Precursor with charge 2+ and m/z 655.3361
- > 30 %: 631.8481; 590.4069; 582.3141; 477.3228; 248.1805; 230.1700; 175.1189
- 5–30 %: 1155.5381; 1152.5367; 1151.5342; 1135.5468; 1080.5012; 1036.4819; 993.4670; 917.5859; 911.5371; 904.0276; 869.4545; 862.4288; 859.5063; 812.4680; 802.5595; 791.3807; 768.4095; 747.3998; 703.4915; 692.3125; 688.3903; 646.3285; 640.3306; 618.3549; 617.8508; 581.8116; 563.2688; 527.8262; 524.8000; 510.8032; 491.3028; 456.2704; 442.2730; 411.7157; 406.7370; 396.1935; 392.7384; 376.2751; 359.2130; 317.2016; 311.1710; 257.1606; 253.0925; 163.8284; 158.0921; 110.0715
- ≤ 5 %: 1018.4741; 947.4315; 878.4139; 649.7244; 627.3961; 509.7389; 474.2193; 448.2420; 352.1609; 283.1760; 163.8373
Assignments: 175.12 y(1) +R, 618.35 y(6), 747.40 y(7) +E, 862.43 y(8) +D, 993.47 y(9) +M, 317.20 b(1) +[TMT6plex]-S, 448.24 b(2) +M, 563.27 b(3) +D, 692.31 b(4) +E, 791.38 b(5) +V, 878.41 b(6) +S, 1036.48 b(8) +SA, 1135.55 b(9) +V, 158.09 y(1)-17, 257.16 y(2)-17, 947.43 b(7)-18, 1018.47 b(8)-18, 646.33 prec-18^2, 230.17 intact tag
Suggested sequence: [TMT6plex]-SMDEVSSAVR
Posterior probability: 99%
Modified residues: a TMT 6/10/11-plex tag on the N-terminus
Formula: C50[13C]4H93N14[15N]O20S
Monoisotopic mass: 1308.6547 Da
Precursor error: +2.3 ppm
Share of listed intensity explained: 30%
Bond coverage: 8 of 9
Order not shown by the fragments: S7-A8

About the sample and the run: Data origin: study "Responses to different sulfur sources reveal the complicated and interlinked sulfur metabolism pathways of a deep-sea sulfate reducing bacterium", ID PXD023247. The sample was prepared from Oceanidesulfovibrio marinus. The sample: run type: fraction series; strain: CS1; material: cells. Proteins were proteolysed with trypsin. Precursors were fragmented using HCD; instrument: Q Exactive Plus.